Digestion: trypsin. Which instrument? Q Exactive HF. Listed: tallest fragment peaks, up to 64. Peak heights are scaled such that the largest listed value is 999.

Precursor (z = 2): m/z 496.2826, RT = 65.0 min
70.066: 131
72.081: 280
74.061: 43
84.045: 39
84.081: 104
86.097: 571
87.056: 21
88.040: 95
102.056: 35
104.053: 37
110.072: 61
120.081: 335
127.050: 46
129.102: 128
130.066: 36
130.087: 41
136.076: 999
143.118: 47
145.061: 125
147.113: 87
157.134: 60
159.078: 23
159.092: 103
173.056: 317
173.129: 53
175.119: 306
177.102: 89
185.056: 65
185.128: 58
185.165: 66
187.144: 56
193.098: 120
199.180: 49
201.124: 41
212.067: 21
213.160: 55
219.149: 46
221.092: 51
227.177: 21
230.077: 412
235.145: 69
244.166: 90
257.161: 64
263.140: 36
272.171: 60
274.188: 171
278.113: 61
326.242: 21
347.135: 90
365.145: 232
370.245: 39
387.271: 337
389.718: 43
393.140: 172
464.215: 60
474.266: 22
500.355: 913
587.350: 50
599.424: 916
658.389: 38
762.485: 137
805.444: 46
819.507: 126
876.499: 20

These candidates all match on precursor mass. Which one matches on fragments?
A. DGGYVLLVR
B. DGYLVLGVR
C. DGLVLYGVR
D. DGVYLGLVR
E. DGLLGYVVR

A, which is DGGYVLLVR.

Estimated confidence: very high
Fragment matches:
- y1, 175.119
- y2, 274.188
- y3, 387.271
- y4, 500.355
- y5, 599.424
- y6, 762.485
- y7, 819.507
- b2, 173.056
- b3, 230.077
- b4, 393.140
- y2-NH3, 257.161
- y3-NH3, 370.245
- b3-H2O, 212.067
- a1, 88.040
- a2, 145.061
- a4, 365.145
- int VL-CO, 185.165
- int GY-CO, 193.098
- int LL-CO, 199.180
- int VL, 213.160
- int GY, 221.092
- int LL, 227.177
- int YV-CO, 235.145
- int YV, 263.140
- int GGY, 278.113
- int VLL, 326.242
- V immonium, 72.081
- L/I immonium, 86.097
- Y immonium, 136.076
Probably co-isolated: IAFALAEVR (2+), giving b2 185.128, y4 474.266, y5 587.350, y6 658.389, y8 876.499